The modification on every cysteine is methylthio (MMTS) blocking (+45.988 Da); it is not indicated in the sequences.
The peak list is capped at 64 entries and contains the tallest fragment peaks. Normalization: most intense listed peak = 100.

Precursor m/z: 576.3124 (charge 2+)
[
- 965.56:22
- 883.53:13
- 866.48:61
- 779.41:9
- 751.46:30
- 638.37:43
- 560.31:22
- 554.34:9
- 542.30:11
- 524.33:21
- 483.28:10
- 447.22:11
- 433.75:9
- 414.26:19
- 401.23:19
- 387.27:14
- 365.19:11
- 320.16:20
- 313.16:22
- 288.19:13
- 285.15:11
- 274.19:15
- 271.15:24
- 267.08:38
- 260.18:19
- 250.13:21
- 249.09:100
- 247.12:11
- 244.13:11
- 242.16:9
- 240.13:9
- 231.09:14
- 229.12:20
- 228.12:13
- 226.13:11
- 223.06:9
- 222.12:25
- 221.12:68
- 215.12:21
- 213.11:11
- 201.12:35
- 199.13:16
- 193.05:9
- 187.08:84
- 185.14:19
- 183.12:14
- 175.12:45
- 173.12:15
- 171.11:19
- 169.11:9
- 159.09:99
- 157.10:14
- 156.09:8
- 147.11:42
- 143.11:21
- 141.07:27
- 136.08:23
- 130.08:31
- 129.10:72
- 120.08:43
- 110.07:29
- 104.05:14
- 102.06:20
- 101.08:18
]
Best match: GEVDINHLVR, 99%
Monoisotopic mass: 1150.6095 Da | Precursor error: +0.7 ppm | Share of listed intensity explained: 19% | Bond coverage: 8 of 9 | Observed mass: 1150.610 Da
Peaks accounted for: y7 = 866.48, y1 = 175.12, y5 = 638.37, y6 = 751.46, H immonium = 110.07, y8 = 965.56, y4 = 524.33, y2 = 274.19, y3 = 387.27, y8^2+ = 483.28, y7^2+ = 433.75

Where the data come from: Taxon: Solanum tuberosum. Recorded for this sample: material: tuber tissue. Digestion: trypsin. Analysis was carried out on Q Exactive.